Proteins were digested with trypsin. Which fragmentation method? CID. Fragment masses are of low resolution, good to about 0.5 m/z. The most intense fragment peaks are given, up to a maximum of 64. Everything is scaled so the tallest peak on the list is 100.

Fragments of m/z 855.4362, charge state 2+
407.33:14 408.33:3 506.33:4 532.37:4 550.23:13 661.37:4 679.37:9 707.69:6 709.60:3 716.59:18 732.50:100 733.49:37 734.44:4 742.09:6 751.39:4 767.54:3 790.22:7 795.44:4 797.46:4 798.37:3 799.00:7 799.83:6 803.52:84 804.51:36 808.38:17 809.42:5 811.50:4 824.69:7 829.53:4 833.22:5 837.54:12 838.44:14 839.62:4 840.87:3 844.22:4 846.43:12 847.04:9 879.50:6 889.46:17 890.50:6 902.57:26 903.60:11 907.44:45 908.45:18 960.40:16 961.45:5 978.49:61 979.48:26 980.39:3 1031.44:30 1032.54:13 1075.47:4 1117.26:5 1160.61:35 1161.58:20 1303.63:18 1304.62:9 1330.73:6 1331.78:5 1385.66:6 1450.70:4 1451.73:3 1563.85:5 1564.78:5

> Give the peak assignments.
y6 = 732.50, y7 = 803.52, b9 = 978.49, b8 = 907.44, y6 13C = 733.49, y7 13C = 804.51, y10 = 1160.61, y9 = 1031.44, y8 = 902.57, b9 13C = 979.48, y10 13C = 1161.58, b8 13C = 908.45, b12 = 1303.63, y13 2+ = 716.59, b8-H2O = 889.46, b7 = 808.38, b9-H2O = 960.40, y3 = 407.33, b5 = 550.23, y9 13C = 1032.54, precursor-H2O 2+ = 846.43, y8 13C = 903.60, b12 13C = 1304.62, b6 = 679.37, y12 = 1330.73, b8-H2O 13C = 890.50, a8 = 879.50, b7 13C = 809.42, b14 13C = 1564.78, b14 = 1563.85, y12 13C = 1331.78, b5-H2O = 532.37, y4 = 506.33, b13 = 1450.70, b6-H2O = 661.37, b10 = 1075.47, y3 13C = 408.33, b13 13C = 1451.73

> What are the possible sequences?
* DYTGLEEVAPEVFLK (very high, 99%)

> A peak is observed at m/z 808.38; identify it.
m/z 808.38 represents b7, namely the first 7 residues (DYTGLEE), charge 1+.

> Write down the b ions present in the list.
b5, b6, b7, b8, b9, b10, b12, b13 and b14.

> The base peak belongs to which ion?
The peak at m/z 732.50 belongs to y6, i.e. the last 6 residues (PEVFLK), charge 1+.

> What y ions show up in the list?
y3, y4, y6, y7, y8, y9, y10, y12 and y13.